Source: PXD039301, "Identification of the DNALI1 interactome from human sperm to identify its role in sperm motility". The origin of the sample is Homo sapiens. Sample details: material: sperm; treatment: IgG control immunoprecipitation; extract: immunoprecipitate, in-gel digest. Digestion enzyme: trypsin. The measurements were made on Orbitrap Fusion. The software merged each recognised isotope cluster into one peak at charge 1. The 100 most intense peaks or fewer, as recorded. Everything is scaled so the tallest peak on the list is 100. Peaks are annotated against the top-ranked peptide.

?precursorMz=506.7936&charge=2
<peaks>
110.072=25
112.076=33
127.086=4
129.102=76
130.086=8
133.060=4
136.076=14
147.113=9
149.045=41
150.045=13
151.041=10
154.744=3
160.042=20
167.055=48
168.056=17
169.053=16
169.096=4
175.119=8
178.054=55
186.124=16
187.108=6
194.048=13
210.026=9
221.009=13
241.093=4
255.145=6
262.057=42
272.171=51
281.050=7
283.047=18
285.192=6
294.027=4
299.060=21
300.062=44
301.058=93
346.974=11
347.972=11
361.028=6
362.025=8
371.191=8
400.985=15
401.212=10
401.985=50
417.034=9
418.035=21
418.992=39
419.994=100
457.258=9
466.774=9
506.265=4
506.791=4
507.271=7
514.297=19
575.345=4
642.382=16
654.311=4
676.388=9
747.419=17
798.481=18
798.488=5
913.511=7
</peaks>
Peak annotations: 272.171 = y2; 514.297 = y4; 798.481 = y6; 401.212 = y3; 457.258 = y7^2; 175.119 = y1; 371.191 = b3; 913.511 = y7; 255.145 = y2-NH3; 187.108 = a2; 506.791 = parent^2
Possible identities:
  VDK(+27.99)KIEPR | 40%